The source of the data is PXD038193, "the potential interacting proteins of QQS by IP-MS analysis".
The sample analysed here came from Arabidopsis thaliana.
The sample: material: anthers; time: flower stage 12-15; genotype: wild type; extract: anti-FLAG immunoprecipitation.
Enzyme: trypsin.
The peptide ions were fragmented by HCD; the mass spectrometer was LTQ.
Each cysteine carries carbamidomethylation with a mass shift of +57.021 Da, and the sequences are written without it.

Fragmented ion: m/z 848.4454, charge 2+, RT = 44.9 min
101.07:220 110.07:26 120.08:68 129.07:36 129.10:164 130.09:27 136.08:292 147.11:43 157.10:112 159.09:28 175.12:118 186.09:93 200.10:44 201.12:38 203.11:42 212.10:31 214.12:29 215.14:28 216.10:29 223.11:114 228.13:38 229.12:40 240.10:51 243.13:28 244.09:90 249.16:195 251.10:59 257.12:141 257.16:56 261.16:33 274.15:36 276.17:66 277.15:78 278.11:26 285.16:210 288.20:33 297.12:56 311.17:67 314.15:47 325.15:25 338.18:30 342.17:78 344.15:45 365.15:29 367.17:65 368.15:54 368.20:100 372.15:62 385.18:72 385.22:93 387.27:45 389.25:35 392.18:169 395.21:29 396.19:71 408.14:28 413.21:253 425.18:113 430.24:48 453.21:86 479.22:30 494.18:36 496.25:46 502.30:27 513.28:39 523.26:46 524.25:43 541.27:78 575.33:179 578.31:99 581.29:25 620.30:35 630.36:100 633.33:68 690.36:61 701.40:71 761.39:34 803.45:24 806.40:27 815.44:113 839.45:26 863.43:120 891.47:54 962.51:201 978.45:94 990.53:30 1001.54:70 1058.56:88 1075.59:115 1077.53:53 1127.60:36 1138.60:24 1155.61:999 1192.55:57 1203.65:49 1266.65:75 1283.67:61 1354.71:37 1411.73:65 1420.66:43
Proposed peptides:
* GVQGAQPGPTLDWITR (prob. 70%)
* GVQGAQPGPTLDWLTR (prob. 30%)
I/L variants: identical fragment masses.
Observed mass: 1694.876 Da
Marked peaks (top candidate):
175.12  y1
276.17  y2
389.25  y3
575.33  y4
690.36  y5
1001.54  y8
1058.56  y9
1155.61  y10
578.31  y10++
1283.67  y11
1354.71  y12
1411.73  y13
157.10  b2
285.16  b3
342.17  b4
413.21  b5
541.27  b6
1138.60  y10-NH3
1266.65  y11-NH3
633.33  y11-H2O++
761.39  y14-H2O++
325.15  b4-NH3
395.21  b5-H2O
396.19  b5-NH3
523.26  b6-H2O
524.25  b6-NH3
129.10  a2
257.16  a3
385.22  a5
513.28  a6
129.07  int(GA)
186.09  int(QG)
200.10  int(AQ)
215.14  int(TL)
228.13  int(VQ)
257.12  int(QGA)
581.29  int(PGPTLD)
101.07  imm. Q
159.09  imm. W